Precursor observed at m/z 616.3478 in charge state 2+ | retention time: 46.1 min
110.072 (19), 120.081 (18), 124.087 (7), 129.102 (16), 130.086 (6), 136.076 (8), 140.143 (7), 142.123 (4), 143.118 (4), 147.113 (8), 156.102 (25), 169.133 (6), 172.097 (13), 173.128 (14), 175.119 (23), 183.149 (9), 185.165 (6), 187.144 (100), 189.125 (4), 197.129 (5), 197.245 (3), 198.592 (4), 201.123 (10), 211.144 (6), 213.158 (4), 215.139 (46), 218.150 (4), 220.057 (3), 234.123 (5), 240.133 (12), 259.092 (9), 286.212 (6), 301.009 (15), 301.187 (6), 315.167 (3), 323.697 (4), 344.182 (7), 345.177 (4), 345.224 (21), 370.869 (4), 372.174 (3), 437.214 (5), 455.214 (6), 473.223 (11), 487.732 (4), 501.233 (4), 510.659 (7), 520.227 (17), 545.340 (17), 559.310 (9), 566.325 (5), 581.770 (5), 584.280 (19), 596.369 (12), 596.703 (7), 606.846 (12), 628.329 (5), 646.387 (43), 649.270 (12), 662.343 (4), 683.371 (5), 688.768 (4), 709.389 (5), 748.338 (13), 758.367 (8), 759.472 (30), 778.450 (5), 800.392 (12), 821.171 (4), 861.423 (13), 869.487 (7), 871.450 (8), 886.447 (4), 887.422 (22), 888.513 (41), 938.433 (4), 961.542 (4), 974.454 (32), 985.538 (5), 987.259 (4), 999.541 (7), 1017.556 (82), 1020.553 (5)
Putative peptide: TLEEITK[+72.0211]GLR (confidence 90%)
Elemental formula: C53H94N14O19 | Theoretical neutral mass: 1230.6820 Da | Error: -0.7 ppm | Observed mass: 1230.681 Da | Residues the ladder does not order: T1-L2, G8-L9
Peak labels:
y1	175.12
a2	187.14
b2-H2O	197.13
b2	215.14
int. EE	259.09
y5++	323.70
b3	344.18
y3	345.22
int. LEE	372.17
b4-H2O	455.21
b4	473.22
y4	545.34
y5	646.39
y6	759.47
y7	888.51
y8-H2O	999.54
y8	1017.56

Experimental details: Taxon: Frankliniella sp. BIOUG14947-G11. Sample conditions: material: whole insect; extract: anti-lactyllysine immunoaffinity enrichment. The digesting enzyme was trypsin. The instrument in this experiment was Q Exactive HF; ions were fragmented by HCD.